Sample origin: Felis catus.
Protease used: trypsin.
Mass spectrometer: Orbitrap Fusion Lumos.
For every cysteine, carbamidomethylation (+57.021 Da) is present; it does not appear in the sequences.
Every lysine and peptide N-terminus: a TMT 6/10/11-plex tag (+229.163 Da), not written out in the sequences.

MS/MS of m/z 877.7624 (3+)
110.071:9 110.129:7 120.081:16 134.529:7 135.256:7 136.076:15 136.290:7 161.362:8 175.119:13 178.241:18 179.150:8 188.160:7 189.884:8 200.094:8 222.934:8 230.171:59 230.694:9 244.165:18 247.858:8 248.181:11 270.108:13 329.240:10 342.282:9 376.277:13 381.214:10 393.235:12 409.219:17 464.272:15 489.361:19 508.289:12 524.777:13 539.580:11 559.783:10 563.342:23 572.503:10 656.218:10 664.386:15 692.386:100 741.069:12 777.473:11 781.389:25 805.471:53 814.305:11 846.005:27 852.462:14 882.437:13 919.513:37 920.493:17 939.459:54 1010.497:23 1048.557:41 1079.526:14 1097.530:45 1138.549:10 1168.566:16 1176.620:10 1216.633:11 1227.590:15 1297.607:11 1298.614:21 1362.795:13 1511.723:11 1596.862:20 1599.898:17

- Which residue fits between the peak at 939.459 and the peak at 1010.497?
  The residue mass of alanine (A) is 71.037, which matches the gap of 71.038.

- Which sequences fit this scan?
  SFVEINEQGTEASAGTGSEVSFR
Confidence in the match: 99%
Lower-ranked matches: n/a

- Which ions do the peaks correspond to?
  * 120.081 = Imm-F
* 175.119 = y1
* 230.171 = whole tag
* 409.219 = y3
* 464.272 = b2
* 508.289 = y4
* 563.342 = b3
* 664.386 = a4
* 692.386 = b4
* 777.473 = a5
* 781.389 = y7
* 805.471 = b5
* 882.437 = y8
* 919.513 = b6
* 939.459 = y9
* 1010.497 = y10
* 1048.557 = b7
* 1079.526 = y11-18
* 1097.530 = y11
* 1168.566 = y12
* 1176.620 = b8
* 1297.607 = y13